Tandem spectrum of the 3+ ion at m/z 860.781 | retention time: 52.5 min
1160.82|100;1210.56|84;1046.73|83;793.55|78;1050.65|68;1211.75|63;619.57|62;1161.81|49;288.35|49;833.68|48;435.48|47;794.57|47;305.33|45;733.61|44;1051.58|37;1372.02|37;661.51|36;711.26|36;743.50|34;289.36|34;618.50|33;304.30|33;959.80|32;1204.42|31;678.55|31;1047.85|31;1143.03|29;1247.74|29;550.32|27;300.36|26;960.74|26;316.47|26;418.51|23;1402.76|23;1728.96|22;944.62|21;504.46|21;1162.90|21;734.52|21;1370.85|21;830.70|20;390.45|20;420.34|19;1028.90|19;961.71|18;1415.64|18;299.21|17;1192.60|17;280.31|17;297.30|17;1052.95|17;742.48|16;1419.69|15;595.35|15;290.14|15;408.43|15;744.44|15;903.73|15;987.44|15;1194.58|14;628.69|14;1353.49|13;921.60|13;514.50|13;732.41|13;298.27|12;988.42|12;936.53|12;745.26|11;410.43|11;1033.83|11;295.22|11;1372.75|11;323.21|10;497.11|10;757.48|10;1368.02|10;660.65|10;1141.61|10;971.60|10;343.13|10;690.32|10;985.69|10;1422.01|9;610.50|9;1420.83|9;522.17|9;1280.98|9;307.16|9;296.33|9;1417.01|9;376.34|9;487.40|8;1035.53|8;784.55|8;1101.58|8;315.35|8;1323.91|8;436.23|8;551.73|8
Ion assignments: y2 at 288.35, a1 at 390.45, b1 at 418.51, y3 at 435.48, b2-H2O at 487.40, y4 at 550.32, b3 at 618.50, y5-NH3 at 661.51, y5 at 678.55, y11 2+ at 711.26, b4 at 733.61, b4 13C at 734.52, y6 at 793.55, y6 13C at 794.57, b12 2+ at 830.70, y7 at 921.60, b6 at 959.80, b7 at 1046.73, b7 13C at 1047.85, y8 at 1050.65, y8 13C at 1051.58, b8 at 1160.82, b8 13C at 1161.81, y9 at 1210.56, y9 13C at 1211.75, y10 at 1323.91, y11-H2O at 1402.76
Candidates:
1. [iTRAQ8plex]-ISLDLLSNPLC[Carbamidomethyl]EQDQDFLR (0.99)
PTMs: an iTRAQ 8-plex tag on the N-terminus and carbamidomethylation on C11; Calculated monoisotopic mass: 2579.3208 Da; Bond coverage: 15 of 18; Protein match: Bridging integrator 3 (Bin3, Q68FW8); Location: 62-80

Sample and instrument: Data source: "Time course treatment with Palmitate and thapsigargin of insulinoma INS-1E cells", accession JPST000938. Sample: Rattus rattus. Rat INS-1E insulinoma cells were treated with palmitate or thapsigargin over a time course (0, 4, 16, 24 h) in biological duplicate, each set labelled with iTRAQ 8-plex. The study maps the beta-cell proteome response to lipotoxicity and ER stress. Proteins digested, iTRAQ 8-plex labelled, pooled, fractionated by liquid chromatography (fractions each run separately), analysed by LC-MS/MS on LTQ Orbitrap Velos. Conditions of this sample: material: INS-1E insulinoma cells; strain: INS-1E. The proteins had been digested by trypsin. The spectra come from LTQ Orbitrap Velos, and fragmentation was by CID. Fragment masses are of low resolution, good to about 0.5 m/z.